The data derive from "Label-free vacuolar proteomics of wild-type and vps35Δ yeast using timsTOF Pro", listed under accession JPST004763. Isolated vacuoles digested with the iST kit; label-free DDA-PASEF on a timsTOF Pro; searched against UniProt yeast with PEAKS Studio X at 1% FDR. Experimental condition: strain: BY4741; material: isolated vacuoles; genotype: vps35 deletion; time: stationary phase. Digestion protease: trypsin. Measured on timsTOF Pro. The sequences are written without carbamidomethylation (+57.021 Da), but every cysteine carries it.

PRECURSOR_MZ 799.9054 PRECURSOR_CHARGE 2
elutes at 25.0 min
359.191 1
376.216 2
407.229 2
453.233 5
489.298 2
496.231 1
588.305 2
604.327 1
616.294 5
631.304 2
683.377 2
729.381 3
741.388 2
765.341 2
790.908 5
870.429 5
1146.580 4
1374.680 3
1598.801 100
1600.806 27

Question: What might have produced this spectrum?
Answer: [Gln->pyro-Glu]-QILDYIEHDLQTK (prob. 99%)

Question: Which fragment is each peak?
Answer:
y3-NH3: 359.191
y3: 376.216
b4: 453.233
y4: 489.298
y5: 604.327
b5: 616.294
y10^2: 631.304
b6: 729.381
y6: 741.388
p-H2O^2: 790.908
y7: 870.429
y9: 1146.580
y11: 1374.680
p: 1598.801